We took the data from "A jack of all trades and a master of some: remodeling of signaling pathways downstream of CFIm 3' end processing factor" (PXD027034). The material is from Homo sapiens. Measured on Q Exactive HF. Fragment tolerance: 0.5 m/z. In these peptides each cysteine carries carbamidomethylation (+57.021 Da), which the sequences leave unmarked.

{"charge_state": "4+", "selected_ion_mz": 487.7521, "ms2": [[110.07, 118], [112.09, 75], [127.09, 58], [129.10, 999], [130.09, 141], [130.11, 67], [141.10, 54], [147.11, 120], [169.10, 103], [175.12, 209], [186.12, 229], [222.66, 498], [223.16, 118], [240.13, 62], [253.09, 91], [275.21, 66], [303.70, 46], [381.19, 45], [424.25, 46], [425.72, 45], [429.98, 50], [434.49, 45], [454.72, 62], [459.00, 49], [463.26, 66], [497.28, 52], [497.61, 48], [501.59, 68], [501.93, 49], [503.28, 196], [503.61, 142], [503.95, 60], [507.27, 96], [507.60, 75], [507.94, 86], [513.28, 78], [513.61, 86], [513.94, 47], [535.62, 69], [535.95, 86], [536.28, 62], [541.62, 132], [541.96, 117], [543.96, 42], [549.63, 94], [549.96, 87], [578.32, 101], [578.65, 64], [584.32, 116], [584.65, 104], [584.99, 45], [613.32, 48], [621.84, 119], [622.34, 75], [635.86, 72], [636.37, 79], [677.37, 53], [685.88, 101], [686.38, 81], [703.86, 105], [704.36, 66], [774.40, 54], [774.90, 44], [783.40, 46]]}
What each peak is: no assignments
Suggested sequence: no reliable match
Measured neutral mass: 1946.979 Da